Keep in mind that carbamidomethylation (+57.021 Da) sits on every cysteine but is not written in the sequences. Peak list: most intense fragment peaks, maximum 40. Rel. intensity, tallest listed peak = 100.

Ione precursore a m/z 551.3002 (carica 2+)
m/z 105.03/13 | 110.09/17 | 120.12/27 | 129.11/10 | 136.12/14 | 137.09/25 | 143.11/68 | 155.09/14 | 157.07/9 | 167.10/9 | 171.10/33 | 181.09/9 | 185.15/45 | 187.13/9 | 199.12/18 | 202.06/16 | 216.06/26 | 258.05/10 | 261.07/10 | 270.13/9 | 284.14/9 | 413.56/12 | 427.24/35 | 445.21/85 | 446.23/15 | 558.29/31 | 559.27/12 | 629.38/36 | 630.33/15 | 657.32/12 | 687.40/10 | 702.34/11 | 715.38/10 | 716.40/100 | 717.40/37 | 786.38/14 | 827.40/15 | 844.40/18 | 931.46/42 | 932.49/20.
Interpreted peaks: y1 185.15; y3 445.21; y4 558.29; y5 629.38; y6 716.40; y7 844.40; y8 931.46; b2 171.10; b3 258.05; b7 657.32; y1-18 167.10; y3-18 427.24; y7-17 827.40; a2 143.11; Y immonium 136.12; y3 13C 446.23; y4 13C 559.27; y5 13C 630.33; y6 13C 717.40; y8 13C 932.49
Hits:
1. GLSQSALPYR(+10.01) | 0.99
Elemental formula: C42[13C]6H78N10[15N]4O15
Bond coverage: 7 of 9
Taxon: Homo sapiens
Precursor neutral mass: 1100.586 Da
Residues the ladder does not order: G1-L2, P8-Y9

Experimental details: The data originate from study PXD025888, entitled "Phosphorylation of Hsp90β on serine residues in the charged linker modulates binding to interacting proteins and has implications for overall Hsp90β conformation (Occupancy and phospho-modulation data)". The analysed material came from Homo sapiens. Analysis was carried out on Orbitrap Fusion. MS2 resolution: low (0.5 m/z tolerance).